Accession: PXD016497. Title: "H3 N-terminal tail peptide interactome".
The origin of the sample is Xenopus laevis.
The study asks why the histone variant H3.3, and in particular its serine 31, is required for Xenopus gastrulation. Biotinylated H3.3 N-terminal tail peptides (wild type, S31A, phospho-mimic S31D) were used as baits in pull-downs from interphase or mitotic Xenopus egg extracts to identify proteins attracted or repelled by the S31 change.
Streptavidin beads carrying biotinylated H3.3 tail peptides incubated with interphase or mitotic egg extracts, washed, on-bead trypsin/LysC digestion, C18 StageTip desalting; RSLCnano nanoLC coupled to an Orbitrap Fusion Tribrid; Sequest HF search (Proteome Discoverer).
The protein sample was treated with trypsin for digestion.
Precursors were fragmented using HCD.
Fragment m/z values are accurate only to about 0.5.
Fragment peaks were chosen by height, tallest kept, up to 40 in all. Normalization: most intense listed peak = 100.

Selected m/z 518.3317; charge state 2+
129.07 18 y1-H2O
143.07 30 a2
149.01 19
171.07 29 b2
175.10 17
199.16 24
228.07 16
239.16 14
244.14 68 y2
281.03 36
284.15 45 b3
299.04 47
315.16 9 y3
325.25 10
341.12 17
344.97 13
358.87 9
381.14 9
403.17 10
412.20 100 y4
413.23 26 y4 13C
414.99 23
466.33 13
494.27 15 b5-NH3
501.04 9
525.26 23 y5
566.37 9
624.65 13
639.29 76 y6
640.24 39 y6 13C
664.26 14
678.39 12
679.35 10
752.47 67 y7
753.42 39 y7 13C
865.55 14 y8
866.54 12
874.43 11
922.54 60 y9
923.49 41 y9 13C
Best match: LGLLNLPAPK
Estimated probability: 99%
Chemical formula: C49H86N12O12
Theoretical neutral mass: 1034.6488 Da
Precursor mass error: +0.0 ppm
Backbone bonds with an ion: 8 of 9
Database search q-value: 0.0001